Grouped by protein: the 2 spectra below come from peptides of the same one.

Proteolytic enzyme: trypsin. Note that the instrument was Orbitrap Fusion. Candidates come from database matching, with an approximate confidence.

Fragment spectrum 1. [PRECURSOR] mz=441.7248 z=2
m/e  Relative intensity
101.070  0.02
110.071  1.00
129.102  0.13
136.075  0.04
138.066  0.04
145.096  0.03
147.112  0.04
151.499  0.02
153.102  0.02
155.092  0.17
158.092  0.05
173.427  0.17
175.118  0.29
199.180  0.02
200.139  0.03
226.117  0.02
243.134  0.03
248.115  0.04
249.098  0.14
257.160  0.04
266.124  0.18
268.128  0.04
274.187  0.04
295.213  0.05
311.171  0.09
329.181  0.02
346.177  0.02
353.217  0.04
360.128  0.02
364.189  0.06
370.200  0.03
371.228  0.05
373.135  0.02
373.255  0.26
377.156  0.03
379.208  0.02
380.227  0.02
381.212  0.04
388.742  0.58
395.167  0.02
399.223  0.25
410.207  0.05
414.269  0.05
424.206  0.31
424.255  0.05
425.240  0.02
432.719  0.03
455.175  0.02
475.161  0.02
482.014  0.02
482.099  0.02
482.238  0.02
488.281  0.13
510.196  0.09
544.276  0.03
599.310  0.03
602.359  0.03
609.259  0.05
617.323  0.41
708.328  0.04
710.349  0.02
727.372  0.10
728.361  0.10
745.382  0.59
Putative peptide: HQEDVVR, 99%
Fragment ions:
101.070: immonium Q
110.071: immonium H
158.092: y1-NH3
175.118: y1
248.115: b2-H2O
249.098: b2-NH3
257.160: y2-NH3
266.124: b2
274.187: y2
364.189: y6-H2O^2
373.135: int(QED)
373.255: y3
377.156: b3-H2O
395.167: b3
432.719: parent-H2O^2
488.281: y4
510.196: b4
599.310: y5-H2O
609.259: b5
617.323: y5
708.328: b6
727.372: y6-H2O
728.361: y6-NH3
745.382: y6

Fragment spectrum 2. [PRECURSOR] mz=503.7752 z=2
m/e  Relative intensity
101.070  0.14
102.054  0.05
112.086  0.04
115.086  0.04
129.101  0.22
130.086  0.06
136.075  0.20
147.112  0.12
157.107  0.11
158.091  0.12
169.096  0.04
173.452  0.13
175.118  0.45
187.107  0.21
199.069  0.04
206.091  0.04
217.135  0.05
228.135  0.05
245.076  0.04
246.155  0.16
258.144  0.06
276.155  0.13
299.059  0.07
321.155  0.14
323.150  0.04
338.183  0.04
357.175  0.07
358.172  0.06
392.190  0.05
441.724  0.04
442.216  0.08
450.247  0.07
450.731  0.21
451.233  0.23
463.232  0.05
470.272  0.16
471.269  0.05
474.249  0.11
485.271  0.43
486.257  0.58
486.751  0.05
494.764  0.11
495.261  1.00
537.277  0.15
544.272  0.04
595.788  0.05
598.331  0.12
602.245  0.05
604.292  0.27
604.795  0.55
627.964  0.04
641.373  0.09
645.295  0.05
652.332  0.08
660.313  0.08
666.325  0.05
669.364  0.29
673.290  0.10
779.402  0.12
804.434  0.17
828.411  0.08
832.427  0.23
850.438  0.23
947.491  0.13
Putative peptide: RAIEQAYR, 99%
Fragment ions:
101.070: immonium Q
102.054: immonium E
112.086: immonium R-NH3
136.075: immonium Y
157.107: y1-H2O
158.091: y1-NH3
175.118: y1
321.155: y2-NH3
338.183: y2
392.190: y3-NH3
470.272: b4
494.764: parent-H2O^2
495.261: parent-NH3^2
537.277: y4
598.331: b5
641.373: a6
652.332: b6-NH3
666.325: y5
669.364: b6
779.402: y6
804.434: a7
832.427: b7
850.438: y7

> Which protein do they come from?
DNA gyrase subunit A (gyrA, C0CSZ7, [Clostridium] asparagiforme).

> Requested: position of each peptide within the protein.
RAIEQAYR (233-240), HQEDVVR (362-368).

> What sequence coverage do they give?
Coverage: 15 of 850 residues, 2%.